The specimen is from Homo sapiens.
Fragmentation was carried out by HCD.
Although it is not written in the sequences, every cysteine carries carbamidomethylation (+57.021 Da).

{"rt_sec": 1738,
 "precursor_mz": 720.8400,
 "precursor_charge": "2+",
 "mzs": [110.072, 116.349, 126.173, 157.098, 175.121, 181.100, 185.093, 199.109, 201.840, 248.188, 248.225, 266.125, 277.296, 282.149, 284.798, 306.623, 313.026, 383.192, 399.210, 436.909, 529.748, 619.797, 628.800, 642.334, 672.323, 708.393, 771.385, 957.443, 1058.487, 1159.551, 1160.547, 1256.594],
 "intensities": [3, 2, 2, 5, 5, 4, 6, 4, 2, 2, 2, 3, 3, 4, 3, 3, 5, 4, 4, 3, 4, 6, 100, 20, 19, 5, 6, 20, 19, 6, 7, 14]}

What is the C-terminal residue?
The residue is arginine (R).

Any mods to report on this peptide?
No, nothing to report.

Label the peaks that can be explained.
y(1): 175.121
y(3): 399.210
y(6): 642.334
y(7): 771.385
y(9): 957.443
y(10): 1058.487
y(10) 2+: 529.748
y(11): 1159.551
y(12): 1256.594
y(12) 2+: 628.800
y(13) 2+: 672.323
b(2): 185.093
b(3): 282.149
b(4): 383.192
y(12)-H2O 2+: 619.797
a(2): 157.098
int. PT-H2O: 181.100
int. PT: 199.109
imm. H: 110.072
y(11) isotope: 1160.547

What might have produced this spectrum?
PSPTTGEEGSVHSR 99%

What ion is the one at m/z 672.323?
At m/z 672.323: y(13) 2+, corresponding to the last 13 residues (SPTTGEEGSVHSR), charge 2+.

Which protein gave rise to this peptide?
NHS-like protein 1 (NHSL1, Q5SYE7), residues 1232 to 1245.

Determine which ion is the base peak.
m/z 628.800: y(12) 2+, the last 12 residues (PTTGEEGSVHSR), charge 2+.